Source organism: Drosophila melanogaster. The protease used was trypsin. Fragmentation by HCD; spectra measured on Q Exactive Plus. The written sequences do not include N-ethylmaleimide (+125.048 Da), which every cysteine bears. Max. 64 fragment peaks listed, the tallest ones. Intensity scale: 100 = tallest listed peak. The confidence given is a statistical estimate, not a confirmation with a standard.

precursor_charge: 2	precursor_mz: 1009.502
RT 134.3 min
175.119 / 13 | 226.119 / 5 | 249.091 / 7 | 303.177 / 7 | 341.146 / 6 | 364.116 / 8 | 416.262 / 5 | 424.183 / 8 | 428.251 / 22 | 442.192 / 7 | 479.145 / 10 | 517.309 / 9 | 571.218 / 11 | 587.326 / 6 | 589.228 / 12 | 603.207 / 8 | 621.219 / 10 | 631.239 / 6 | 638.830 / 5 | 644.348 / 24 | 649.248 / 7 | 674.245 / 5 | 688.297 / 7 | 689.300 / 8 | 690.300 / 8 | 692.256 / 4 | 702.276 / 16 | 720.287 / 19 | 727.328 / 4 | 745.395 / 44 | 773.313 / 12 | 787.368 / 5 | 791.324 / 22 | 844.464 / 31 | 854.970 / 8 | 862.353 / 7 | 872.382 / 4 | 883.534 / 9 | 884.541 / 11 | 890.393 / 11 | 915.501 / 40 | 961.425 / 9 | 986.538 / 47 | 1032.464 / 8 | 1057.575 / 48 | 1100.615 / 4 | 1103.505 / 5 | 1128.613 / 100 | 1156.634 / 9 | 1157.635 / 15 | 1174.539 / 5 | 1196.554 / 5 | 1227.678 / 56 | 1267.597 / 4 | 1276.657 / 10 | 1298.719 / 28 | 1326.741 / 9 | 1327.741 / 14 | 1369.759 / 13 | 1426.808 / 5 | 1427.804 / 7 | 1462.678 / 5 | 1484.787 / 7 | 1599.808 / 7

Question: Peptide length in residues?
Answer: Number of residues: 21.

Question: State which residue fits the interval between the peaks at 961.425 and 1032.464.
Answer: The step is 71.039; alanine (A) has residue mass 71.037 and matches it.

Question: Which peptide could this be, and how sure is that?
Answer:
* AVTM[Oxidation]DDAAVAAAAVTGGNLQR	99%

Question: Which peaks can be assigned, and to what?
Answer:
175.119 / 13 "y1" | 226.119 / 5 "?" | 249.091 / 7 "internal TM[Oxidation]" | 303.177 / 7 "y2" | 341.146 / 6 "?" | 364.116 / 8 "internal TM[Oxidation]D" | 416.262 / 5 "y3" | 424.183 / 8 "?" | 428.251 / 22 "?" | 442.192 / 7 "?" | 479.145 / 10 "internal TM[Oxidation]DD" | 517.309 / 9 "?" | 571.218 / 11 "?" | 587.326 / 6 "y5" | 589.228 / 12 "?" | 603.207 / 8 "?" | 621.219 / 10 "?" | 631.239 / 6 "b6-H2O" | 638.830 / 5 "?" | 644.348 / 24 "y6" | 649.248 / 7 "b6" | 674.245 / 5 "?" | 688.297 / 7 "?" | 689.300 / 8 "?" | 690.300 / 8 "?" | 692.256 / 4 "?" | 702.276 / 16 "b7-H2O" | 720.287 / 19 "b7" | 727.328 / 4 "b8-CH4SO" | 745.395 / 44 "y7" | 773.313 / 12 "b8-H2O" | 787.368 / 5 "?" | 791.324 / 22 "b8" | 844.464 / 31 "y8" | 854.970 / 8 "?" | 862.353 / 7 "?" | 872.382 / 4 "b9-H2O" | 883.534 / 9 "?" | 884.541 / 11 "?" | 890.393 / 11 "b9" | 915.501 / 40 "y9" | 961.425 / 9 "b10" | 986.538 / 47 "y10" | 1032.464 / 8 "b11" | 1057.575 / 48 "y11" | 1100.615 / 4 "?" | 1103.505 / 5 "b12" | 1128.613 / 100 "y12" | 1156.634 / 9 "?" | 1157.635 / 15 "?" | 1174.539 / 5 "b13" | 1196.554 / 5 "?" | 1227.678 / 56 "y13" | 1267.597 / 4 "?" | 1276.657 / 10 "?" | 1298.719 / 28 "y14" | 1326.741 / 9 "?" | 1327.741 / 14 "?" | 1369.759 / 13 "y15" | 1426.808 / 5 "?" | 1427.804 / 7 "?" | 1462.678 / 5 "?" | 1484.787 / 7 "y16" | 1599.808 / 7 "y17"